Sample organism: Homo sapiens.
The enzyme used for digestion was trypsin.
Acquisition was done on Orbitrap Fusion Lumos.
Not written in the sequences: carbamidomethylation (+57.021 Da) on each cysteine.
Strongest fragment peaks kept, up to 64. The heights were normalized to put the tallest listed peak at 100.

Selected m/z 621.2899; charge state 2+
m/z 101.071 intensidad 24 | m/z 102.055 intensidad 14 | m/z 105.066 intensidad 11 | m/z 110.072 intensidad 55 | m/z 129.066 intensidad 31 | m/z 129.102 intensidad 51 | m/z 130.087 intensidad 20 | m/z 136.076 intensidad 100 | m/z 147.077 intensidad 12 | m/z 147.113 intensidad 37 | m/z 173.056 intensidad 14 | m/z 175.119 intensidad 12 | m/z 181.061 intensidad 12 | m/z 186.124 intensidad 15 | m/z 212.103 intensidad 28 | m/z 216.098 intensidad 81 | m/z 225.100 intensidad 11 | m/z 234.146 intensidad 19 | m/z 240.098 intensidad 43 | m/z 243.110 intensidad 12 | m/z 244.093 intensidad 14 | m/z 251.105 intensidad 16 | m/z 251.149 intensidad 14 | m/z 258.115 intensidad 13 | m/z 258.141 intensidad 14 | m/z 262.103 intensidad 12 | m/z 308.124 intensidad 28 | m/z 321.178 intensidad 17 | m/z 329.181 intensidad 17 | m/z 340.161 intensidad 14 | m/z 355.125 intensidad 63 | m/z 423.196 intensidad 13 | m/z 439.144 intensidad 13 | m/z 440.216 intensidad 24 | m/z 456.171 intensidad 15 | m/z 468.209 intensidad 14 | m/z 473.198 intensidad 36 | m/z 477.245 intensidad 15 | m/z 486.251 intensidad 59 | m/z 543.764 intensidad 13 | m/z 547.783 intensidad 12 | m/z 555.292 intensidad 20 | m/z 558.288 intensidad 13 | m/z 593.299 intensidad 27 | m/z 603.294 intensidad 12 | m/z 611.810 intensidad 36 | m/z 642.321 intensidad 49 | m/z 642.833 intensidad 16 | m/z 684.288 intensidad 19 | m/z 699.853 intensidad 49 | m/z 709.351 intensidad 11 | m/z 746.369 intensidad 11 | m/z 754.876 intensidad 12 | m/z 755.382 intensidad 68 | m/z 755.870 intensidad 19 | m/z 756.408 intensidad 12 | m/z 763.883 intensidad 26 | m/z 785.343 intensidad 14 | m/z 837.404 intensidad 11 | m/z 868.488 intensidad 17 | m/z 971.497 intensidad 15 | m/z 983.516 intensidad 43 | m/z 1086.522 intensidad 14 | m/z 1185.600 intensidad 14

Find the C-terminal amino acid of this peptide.
D, aspartate.

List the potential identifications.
{"SQIQTPNPNQD": "almost certain"}

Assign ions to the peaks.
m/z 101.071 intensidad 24 imm Q | m/z 102.055 intensidad 14 n/a | m/z 105.066 intensidad 11 n/a | m/z 110.072 intensidad 55 n/a | m/z 129.066 intensidad 31 n/a | m/z 129.102 intensidad 51 n/a | m/z 130.087 intensidad 20 n/a | m/z 136.076 intensidad 100 n/a | m/z 147.077 intensidad 12 n/a | m/z 147.113 intensidad 37 n/a | m/z 173.056 intensidad 14 n/a | m/z 175.119 intensidad 12 n/a | m/z 181.061 intensidad 12 n/a | m/z 186.124 intensidad 15 n/a | m/z 212.103 intensidad 28 n/a | m/z 216.098 intensidad 81 b2+ | m/z 225.100 intensidad 11 n/a | m/z 234.146 intensidad 19 n/a | m/z 240.098 intensidad 43 n/a | m/z 243.110 intensidad 12 n/a | m/z 244.093 intensidad 14 y2-H2O+ | m/z 251.105 intensidad 16 n/a | m/z 251.149 intensidad 14 n/a | m/z 258.115 intensidad 13 n/a | m/z 258.141 intensidad 14 n/a | m/z 262.103 intensidad 12 y2+ | m/z 308.124 intensidad 28 n/a | m/z 321.178 intensidad 17 n/a | m/z 329.181 intensidad 17 b3+ | m/z 340.161 intensidad 14 n/a | m/z 355.125 intensidad 63 n/a | m/z 423.196 intensidad 13 n/a | m/z 439.144 intensidad 13 n/a | m/z 440.216 intensidad 24 b4-NH3+ | m/z 456.171 intensidad 15 y4-NH3+ | m/z 468.209 intensidad 14 n/a | m/z 473.198 intensidad 36 y4+ | m/z 477.245 intensidad 15 n/a | m/z 486.251 intensidad 59 n/a | m/z 543.764 intensidad 13 n/a | m/z 547.783 intensidad 12 n/a | m/z 555.292 intensidad 20 n/a | m/z 558.288 intensidad 13 b5+ | m/z 593.299 intensidad 27 n/a | m/z 603.294 intensidad 12 n/a | m/z 611.810 intensidad 36 n/a | m/z 642.321 intensidad 49 n/a | m/z 642.833 intensidad 16 n/a | m/z 684.288 intensidad 19 y6+ | m/z 699.853 intensidad 49 n/a | m/z 709.351 intensidad 11 n/a | m/z 746.369 intensidad 11 n/a | m/z 754.876 intensidad 12 n/a | m/z 755.382 intensidad 68 n/a | m/z 755.870 intensidad 19 n/a | m/z 756.408 intensidad 12 n/a | m/z 763.883 intensidad 26 n/a | m/z 785.343 intensidad 14 y7+ | m/z 837.404 intensidad 11 n/a | m/z 868.488 intensidad 17 n/a | m/z 971.497 intensidad 15 n/a | m/z 983.516 intensidad 43 n/a | m/z 1086.522 intensidad 14 n/a | m/z 1185.600 intensidad 14 n/a

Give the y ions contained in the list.
y2, y4, y6 and y7.